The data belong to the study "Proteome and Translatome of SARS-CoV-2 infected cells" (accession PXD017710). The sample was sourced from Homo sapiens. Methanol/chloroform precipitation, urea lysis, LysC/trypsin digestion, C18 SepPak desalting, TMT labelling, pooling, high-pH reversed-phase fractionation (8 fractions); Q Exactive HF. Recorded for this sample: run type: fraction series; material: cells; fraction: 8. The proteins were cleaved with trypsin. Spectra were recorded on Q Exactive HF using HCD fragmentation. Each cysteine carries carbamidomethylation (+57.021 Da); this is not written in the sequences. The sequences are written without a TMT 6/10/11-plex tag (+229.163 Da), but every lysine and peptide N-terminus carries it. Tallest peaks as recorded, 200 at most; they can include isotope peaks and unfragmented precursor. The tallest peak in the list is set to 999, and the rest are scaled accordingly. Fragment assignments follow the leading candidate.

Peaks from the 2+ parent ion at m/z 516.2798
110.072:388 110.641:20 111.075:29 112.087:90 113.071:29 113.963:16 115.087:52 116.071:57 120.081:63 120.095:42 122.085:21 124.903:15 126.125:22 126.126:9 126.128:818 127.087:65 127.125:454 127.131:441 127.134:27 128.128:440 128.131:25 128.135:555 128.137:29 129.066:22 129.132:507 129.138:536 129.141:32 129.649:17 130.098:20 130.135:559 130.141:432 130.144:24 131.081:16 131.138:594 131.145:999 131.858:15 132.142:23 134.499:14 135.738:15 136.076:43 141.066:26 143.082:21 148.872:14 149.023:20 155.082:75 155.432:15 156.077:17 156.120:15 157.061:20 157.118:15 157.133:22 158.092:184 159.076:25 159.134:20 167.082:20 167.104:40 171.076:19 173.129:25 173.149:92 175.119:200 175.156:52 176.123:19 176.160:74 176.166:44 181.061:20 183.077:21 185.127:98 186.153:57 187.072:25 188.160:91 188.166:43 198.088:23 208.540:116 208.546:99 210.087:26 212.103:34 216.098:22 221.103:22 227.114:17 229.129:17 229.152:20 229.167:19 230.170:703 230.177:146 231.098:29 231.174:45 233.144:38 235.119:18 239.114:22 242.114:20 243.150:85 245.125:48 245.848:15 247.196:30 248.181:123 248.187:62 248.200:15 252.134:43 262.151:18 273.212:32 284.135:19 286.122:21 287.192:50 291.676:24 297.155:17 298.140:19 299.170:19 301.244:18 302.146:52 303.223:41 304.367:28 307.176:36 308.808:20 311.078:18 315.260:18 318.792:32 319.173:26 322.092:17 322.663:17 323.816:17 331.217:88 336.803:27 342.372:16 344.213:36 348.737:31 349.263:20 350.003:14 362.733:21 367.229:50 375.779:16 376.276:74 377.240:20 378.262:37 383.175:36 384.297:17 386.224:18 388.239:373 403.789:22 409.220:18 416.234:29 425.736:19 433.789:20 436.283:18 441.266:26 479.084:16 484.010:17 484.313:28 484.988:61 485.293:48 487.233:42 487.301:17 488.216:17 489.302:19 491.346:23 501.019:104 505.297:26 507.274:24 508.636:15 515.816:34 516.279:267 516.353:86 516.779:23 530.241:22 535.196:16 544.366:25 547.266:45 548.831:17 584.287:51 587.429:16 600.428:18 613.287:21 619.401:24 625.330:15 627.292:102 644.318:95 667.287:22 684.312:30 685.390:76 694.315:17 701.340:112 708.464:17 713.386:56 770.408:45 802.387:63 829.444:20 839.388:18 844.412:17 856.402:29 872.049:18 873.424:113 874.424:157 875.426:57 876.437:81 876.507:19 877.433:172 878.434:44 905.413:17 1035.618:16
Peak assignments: y1 +R = 175.119, y2 +S = 262.151, y3 +G = 319.173, y5 +PM = 547.266, y6 +P = 644.318, y6 2+ = 322.663, y7 +G = 701.340, b1 +T = 331.217, b2 +G = 388.239, b3 +P = 485.293, b5 +PM = 713.386, b6 +G = 770.408, y1-NH3 = 158.092, y2-NH3 = 245.125, y3-NH3 = 302.146, y5-NH3 = 530.241, y6-NH3 = 627.292, y7-NH3 = 684.312, a1 = 303.223, a5 = 685.390, p-H2O 2+ = 507.274, p 2+ = 516.279, int. GPP = 252.134, int. PMG = 286.122, int. GPPM = 383.175, imm R-NH3 = 112.087, whole tag = 230.170, reporter ion = 126.125, reporter ion = 126.126, reporter ion = 126.128, reporter ion = 127.125, reporter ion = 127.131, reporter ion = 127.134, reporter ion = 128.128, reporter ion = 128.131, reporter ion = 128.135, reporter ion = 128.137, reporter ion = 129.132, reporter ion = 129.138, reporter ion = 129.141, reporter ion = 130.135, reporter ion = 130.141, reporter ion = 130.144, reporter ion = 131.138, reporter ion = 131.145, reporter ion isotope = 132.142, y1 isotope = 176.123, whole tag isotope = 231.174, p 2+ isotope = 516.779
Candidate: TGPPMGSR
Chance of being right: 99%
Chemical formula: C40[13C]4H75N12[15N]O13S | Monoisotopic mass: 1030.5433 Da | Precursor error: +1.7 ppm | Explained intensity: 63% | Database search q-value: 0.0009 | Source protein: Eukaryotic translation initiation factor 4H (EIF4H, Q15056) | Protein positions: 176-183 | Species: Homo sapiens | Precursor neutral mass: 1030.545 Da